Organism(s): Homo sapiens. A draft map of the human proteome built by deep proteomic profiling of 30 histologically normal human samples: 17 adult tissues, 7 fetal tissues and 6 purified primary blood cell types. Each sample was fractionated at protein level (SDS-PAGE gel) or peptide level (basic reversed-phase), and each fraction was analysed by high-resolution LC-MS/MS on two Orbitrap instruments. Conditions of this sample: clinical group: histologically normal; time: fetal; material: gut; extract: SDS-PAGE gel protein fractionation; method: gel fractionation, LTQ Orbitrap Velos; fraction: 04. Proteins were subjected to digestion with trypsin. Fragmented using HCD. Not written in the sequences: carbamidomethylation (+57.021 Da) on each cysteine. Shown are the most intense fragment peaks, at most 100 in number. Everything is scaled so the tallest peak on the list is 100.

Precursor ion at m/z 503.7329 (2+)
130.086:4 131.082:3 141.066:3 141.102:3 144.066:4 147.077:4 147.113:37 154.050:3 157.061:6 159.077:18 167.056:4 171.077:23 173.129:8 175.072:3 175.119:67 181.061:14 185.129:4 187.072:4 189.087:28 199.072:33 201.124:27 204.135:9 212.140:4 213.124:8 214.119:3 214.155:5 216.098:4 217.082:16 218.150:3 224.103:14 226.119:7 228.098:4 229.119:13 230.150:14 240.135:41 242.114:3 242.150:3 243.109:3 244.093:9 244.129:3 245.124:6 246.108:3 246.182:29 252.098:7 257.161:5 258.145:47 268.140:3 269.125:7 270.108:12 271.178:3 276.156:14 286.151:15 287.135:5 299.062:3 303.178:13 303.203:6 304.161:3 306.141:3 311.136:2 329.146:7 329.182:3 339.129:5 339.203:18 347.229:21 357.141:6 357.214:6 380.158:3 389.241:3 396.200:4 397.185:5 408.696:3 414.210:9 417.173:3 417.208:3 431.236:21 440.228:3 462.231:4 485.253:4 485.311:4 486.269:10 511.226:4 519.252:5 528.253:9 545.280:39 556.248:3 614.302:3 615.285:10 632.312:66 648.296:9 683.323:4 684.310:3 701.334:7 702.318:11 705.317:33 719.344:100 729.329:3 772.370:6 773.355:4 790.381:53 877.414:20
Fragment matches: y6 719.34, y1 175.12, y5 632.31, y7 790.38, y4 545.28, b2-H2O 199.07, a2 189.09, y3 431.24, y8 877.41, int(SA) 159.08, b2 217.08, y2-NH3 286.15, y2 303.18, b3-H2O 270.11, y6-NH3 702.32, y5-NH3 615.29, y4-NH3 528.25, y3-NH3 414.21, y6-H2O 701.33, b4-H2O 357.14, y7-H2O 772.37, int(SS-H2O) 157.06, int(SS-CO) 147.08, int(SAS-H2O) 228.10, y7-NH3 773.36, int(SS) 175.07, int(NQ) 243.11, int(SA-H2O) 141.07, int(SSNQ) 417.17, int(SA-CO) 131.08, int(SAS) 246.11, y5-H2O 614.30
Putative peptide: ESASSNQQR - 0.99
Chemical formula: C37H63N15O18 | Share of listed intensity explained: 50% | From protein: Glutamyl aminopeptidase (ENPEP, Q07075) | Neutral mass: 1005.451 Da | Order taken from the database: none